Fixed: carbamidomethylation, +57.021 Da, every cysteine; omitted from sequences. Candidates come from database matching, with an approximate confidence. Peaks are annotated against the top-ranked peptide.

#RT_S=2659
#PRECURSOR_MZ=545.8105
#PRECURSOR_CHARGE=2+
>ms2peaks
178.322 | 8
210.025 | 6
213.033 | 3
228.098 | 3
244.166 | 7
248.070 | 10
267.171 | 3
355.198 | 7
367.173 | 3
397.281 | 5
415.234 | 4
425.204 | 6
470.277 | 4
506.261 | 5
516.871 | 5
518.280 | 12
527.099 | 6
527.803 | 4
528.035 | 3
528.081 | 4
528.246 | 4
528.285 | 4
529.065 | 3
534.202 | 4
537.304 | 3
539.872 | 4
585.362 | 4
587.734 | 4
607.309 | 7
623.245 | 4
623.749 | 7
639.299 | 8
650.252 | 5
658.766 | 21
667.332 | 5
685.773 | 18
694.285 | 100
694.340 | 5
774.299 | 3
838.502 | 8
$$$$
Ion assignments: 506.261 -> y5+ | 607.309 -> y6+ +T | 694.340 -> y7+ +S | 397.281 -> b4+ | 585.362 -> b6+ +ST | 838.502 -> b9+ +PGV
Rank 1: LGIISTPGVAY (0.85)
Mods: none; Chemical formula: C51H83N11O15; Monoisotopic mass: 1089.6070 Da; Observed mass: 1089.606 Da; Peptide ends: one end was not made by the enzyme; Order taken from the database: L1-I4, P7-V9, A10-Y11

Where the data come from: Species of origin: Staphylococcus aureus. Experimental condition: strain: USA300 JE2; material: cells; medium: tryptic soy agar with 100 mM MgCl2; time: 24 h growth; extract: streptavidin enrichment of probe-labelled proteins. The peptides come from proteins digested with trypsin. Spectra were acquired by CID fragmentation; the instrument was LTQ Orbitrap.